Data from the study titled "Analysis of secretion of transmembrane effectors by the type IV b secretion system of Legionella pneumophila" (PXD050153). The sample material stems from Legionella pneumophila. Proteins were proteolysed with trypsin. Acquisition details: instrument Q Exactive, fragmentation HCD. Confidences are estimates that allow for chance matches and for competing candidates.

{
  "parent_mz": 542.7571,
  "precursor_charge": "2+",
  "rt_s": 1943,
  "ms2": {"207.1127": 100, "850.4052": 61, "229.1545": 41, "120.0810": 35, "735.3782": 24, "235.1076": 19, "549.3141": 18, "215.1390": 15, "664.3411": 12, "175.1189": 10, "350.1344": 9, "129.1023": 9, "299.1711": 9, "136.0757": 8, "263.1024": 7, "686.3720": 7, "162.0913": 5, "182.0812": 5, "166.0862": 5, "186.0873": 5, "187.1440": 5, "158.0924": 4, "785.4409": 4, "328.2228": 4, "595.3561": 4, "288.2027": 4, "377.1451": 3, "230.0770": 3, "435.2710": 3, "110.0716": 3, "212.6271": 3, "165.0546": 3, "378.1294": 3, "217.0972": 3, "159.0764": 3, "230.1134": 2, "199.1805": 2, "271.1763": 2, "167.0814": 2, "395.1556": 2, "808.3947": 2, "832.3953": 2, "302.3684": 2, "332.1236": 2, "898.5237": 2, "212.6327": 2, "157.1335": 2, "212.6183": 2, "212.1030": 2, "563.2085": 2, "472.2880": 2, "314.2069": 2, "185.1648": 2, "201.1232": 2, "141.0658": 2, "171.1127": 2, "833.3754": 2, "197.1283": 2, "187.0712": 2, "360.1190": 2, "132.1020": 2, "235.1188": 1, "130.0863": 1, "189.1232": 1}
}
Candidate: SFDADNFLR
Probability correct: 0.99
Mods: none
Chemical formula: C48H69N13O16
Calculated mass: 1083.4985 Da
Precursor mass error: +1.0 ppm
Intensity explained: 64%
Backbone bonds with an ion: 7 of 8
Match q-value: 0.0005
Cleavage: one end was not made by the enzyme
Marked peaks:
mz,ion
175.12,y1
288.20,y2
435.27,y3
549.31,y4
664.34,y5
735.38,y6
850.41,y7
235.11,b2
350.13,b3
158.09,y1-17
271.18,y2-17
832.40,y7-18
833.38,y7-17
217.10,b2-18
332.12,b3-18
207.11,a2
159.08,DA-28 internal
187.07,DA internal
230.08,DN internal
263.10,FD internal
377.15,DNF internal
120.08,imm F